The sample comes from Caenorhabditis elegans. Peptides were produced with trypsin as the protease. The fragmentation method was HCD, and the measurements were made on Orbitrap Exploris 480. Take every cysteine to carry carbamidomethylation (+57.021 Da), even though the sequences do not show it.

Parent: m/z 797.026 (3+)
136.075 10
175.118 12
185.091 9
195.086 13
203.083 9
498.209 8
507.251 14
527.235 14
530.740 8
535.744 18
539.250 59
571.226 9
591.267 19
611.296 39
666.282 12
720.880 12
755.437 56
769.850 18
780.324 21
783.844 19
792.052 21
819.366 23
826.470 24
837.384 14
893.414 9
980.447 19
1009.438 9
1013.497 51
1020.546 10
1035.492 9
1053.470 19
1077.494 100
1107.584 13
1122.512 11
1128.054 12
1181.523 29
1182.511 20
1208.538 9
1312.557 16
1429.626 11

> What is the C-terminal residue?
R = arginine.

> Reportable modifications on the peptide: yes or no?
Yes, the peptide carries oxidation on M18.

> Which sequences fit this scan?
MAASHLPESEQMPSLNSM(ox)EQR
Confidence: very high
Lower-ranked matches: none in contention

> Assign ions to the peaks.
175.118: y1, 185.091: internal PS, 203.083: b2, 498.209: b5, 507.251: y9-CH4SO++, 527.235: b10++, 530.740: y9-NH3++, 539.250: y9++, 591.267: b11++, 611.296: b6, 666.282: y5, 780.324: y6, 819.366: b8-H2O, 837.384: b8, 893.414: y7, 980.447: y8, 1013.497: y9-CH4SO, 1053.470: b10, 1077.494: y9, 1181.523: b11, 1208.538: y10, 1312.557: b12

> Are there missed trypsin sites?
No site was missed.